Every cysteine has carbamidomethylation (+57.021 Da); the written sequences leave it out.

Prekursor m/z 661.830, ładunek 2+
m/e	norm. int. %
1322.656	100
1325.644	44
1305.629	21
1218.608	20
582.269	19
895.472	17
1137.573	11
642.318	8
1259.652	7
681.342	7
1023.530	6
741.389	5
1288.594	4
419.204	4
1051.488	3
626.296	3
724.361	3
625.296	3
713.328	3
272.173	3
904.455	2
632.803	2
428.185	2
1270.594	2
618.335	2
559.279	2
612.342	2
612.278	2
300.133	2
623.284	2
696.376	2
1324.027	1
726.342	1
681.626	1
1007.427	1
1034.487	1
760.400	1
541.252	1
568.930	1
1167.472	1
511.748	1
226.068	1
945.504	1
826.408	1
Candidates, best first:
  ANNQK(+86.04)VYM(+15.99)PR - 0.90
Mods: hydroxyisobutyrylation on K5 and oxidation on M8
Calculated monoisotopic mass: 1321.6449 Da
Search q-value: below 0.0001
Taxon: Mus musculus
Precursor neutral mass: 1321.645 Da
Marked peaks:
prec 1322.656
y4 582.269
y6 895.472
y8 1137.573
b5 642.318
y5 681.342
y7 1023.530
b6 741.389
y3 419.204
b8 1051.488
b6-NH3 724.361
b5-NH3 625.296
y2 272.173
b7 904.455
b4 428.185
b3 300.133

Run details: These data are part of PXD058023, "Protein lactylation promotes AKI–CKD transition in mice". The sample material stems from Mus musculus. Sample conditions: material: kidney. The digestion used trypsin. Source instrument: timsTOF Pro. Multiply charged fragments may be listed at their singly charged m/z, since the data were charge-deconvoluted.